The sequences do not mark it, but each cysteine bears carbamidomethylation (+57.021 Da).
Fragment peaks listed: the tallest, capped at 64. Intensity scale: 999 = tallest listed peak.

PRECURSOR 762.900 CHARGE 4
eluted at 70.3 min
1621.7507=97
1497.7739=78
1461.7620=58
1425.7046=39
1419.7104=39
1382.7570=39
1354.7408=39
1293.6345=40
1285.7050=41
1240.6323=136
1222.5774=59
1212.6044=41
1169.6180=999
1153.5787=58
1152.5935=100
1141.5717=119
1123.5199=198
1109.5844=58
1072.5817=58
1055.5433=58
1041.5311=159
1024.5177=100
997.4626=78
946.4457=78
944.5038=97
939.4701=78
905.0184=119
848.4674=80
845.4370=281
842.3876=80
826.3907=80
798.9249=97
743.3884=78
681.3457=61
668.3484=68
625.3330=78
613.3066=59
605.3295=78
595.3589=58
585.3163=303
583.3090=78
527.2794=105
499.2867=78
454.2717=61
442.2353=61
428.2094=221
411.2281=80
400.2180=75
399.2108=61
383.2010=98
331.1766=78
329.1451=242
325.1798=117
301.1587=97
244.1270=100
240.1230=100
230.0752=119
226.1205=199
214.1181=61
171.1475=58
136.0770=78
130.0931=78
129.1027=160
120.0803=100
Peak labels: 129.10 y_1-18, 214.12 NV internal, 226.12 b_2-18, 230.08 DN internal, 244.13 b_2, 329.15 VDN internal, 454.27 b_4, 583.31 b_5, 585.32 y_10^2+, 668.35 b_13-18^2+, 798.92 y_14^2+, 826.39 b_8, 845.44 y_7, 848.47 y_15^2+, 939.47 b_9, 944.50 y_8, 1055.54 y_19^2+, 1072.58 y_9, 1123.52 b_11-18, 1152.59 y_10-17, 1169.62 y_10, 1222.58 b_12-18, 1382.76 y_12, 1497.77 y_13
Call: DKPLEADGIDSVIVVDNVPQVGQDRLEK, good
PTMs: none | Explained intensity: 53%

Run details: The sample material stems from Cyprinus carpio. Mucus solubilized in urea/thiourea/CHAPS lysis buffer, sonicated; 1D SDS-PAGE, silver staining, in-gel trypsin digestion; nano-LC on a 25 cm PepMap C18 column, TripleTOF 5600+ with IDA library runs and SWATH quantification. Sample details: material: skin mucus; treatment: Ichthyophthirius multifiliis exposure by cohabitation; time: 1 day post-exposure; group: exposed 1 day. Proteins were proteolysed with trypsin. Run on TripleTOF 5600.